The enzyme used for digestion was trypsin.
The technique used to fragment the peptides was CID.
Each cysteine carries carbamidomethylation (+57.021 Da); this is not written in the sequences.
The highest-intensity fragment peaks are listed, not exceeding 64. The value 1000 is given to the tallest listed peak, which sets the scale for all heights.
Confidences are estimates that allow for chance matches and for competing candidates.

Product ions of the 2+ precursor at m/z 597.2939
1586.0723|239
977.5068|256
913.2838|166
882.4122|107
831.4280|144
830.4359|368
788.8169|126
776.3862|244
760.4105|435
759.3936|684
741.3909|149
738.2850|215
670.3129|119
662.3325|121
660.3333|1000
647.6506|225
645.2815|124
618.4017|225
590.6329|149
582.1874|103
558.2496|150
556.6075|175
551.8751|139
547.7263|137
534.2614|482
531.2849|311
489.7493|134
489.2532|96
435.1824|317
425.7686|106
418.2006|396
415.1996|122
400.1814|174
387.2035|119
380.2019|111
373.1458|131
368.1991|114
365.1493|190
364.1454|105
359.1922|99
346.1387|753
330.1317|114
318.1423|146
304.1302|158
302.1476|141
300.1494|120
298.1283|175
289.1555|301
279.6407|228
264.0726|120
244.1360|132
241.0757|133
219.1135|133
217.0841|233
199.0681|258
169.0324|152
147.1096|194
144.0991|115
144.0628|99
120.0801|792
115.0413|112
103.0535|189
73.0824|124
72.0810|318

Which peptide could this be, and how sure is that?
DTFAVELENR
Confidence: 0.99
Not ruled out: none close

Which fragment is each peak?
418.2006 [y3]; 531.2849 [y4]; 660.3333 [y5]; 759.3936 [y6]; 380.2019 [y6^2+]; 830.4359 [y7]; 977.5068 [y8]; 489.2532 [y8^2+]; 217.0841 [b2]; 364.1454 [b3]; 435.1824 [b4]; 534.2614 [b5]; 776.3862 [b7]; 741.3909 [y6-H2O]; 199.0681 [b2-H2O]; 346.1387 [b3-H2O]; 645.2815 [b6-H2O]; 219.1135 [internal-FA]; 72.0810 [Imm-V]; 120.0801 [Imm-F]

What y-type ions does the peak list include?
y3, y4, y5, y6, y7 and y8.

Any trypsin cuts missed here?
None were missed.